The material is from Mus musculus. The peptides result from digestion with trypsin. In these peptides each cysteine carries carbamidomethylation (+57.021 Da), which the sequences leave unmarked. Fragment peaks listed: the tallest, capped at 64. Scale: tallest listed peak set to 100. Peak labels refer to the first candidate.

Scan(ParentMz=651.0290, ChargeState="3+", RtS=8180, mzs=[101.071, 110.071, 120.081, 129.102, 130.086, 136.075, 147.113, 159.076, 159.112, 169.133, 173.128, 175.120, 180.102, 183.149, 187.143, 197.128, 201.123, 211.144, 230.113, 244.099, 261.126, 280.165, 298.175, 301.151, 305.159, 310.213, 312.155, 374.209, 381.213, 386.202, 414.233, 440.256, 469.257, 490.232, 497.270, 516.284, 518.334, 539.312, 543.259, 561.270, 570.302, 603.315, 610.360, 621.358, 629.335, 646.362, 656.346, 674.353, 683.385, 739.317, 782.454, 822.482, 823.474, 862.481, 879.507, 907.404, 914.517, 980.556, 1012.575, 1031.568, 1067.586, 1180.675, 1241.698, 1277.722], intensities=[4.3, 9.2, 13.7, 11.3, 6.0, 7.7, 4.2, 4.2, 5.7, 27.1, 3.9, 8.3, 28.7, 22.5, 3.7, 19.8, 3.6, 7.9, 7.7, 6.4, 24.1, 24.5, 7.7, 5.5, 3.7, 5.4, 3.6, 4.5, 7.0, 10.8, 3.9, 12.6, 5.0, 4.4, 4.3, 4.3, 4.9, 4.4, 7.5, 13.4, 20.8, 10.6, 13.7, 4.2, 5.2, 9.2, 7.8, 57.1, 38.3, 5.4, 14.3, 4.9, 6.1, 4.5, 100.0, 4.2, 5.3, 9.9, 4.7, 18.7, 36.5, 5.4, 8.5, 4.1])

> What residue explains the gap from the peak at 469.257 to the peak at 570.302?
The separation is 101.045, consistent with threonine (T) at residue mass 101.048.

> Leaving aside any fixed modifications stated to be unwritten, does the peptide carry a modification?
Yes, specifically oxidation on M2.

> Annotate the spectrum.
y1 175.120
y3 469.257
y4 570.302
y5 683.385
y6 782.454
y7 879.507
y7++ 440.256
y8 980.556
y9 1067.586
y10 1180.675
y11 1277.722
b2 261.126
b3 374.209
b6 603.315
b7 674.353
y2-NH3 305.159
y7-NH3 862.481
b2-CH4SO 197.128
b3-CH4SO 310.213
b7-H2O 656.346
a7 646.362
internal TG 159.076
internal IS-CO 173.128
internal PI-CO 183.149
internal IS 201.123
internal PI 211.144
internal TGA 230.113
internal PIS-H2O 280.165
internal PIS 298.175
internal TGAA 301.151
imm(F) 120.081

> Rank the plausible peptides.
  LM(+15.99)ITGAAPISTPVLTFFR | 99%